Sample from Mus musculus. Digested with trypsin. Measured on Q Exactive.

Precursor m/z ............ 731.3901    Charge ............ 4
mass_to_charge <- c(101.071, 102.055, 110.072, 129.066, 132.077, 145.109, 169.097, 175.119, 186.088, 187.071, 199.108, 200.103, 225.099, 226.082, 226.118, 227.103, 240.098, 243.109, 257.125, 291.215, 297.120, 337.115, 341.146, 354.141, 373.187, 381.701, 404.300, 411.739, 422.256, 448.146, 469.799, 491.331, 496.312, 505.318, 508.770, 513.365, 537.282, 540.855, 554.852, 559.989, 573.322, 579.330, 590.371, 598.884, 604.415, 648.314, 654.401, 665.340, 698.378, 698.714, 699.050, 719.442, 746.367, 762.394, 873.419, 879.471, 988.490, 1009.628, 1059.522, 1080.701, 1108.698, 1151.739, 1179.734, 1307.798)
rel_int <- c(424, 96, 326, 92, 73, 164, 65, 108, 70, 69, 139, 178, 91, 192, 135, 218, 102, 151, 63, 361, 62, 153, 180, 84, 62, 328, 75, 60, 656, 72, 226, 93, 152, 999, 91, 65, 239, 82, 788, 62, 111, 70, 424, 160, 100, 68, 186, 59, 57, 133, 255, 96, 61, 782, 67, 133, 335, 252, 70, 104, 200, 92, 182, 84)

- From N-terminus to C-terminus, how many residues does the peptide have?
  Residue count: 24.

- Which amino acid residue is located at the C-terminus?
  The residue is lysine (K).

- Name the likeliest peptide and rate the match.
  [iTRAQ4plex]-VLRPQVTAVAQQNQGEAPEPQDMK[iTRAQ4plex] (firm)

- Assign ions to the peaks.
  [(101.071, "immonium Q"), (102.055, "immonium E"), (145.109, "cleaved tag"), (169.097, "AP internal"), (186.088, "QG internal"), (187.071, "GE internal"), (199.108, "PE-CO internal"), (200.103, "AQ internal"), (226.118, "PQ internal"), (227.103, "PE internal"), (243.109, "QN internal"), (257.125, "QQ internal"), (291.215, "y1"), (341.146, "PQD internal"), (373.187, "y5-NH3 2+"), (381.701, "y5 2+"), (422.256, "y2"), (469.799, "b7 2+"), (496.312, "b8-H2O 2+"), (505.318, "b8 2+"), (513.365, "b3"), (537.282, "y3"), (554.852, "b9 2+"), (590.371, "b10 2+"), (648.314, "y4-NH3"), (654.401, "b11 2+"), (665.340, "y4"), (762.394, "y5"), (873.419, "y6-H2O"), (988.490, "y7"), (1009.628, "b8"), (1059.522, "y8"), (1080.701, "a9"), (1108.698, "b9"), (1151.739, "a10"), (1179.734, "b10"), (1307.798, "b11")]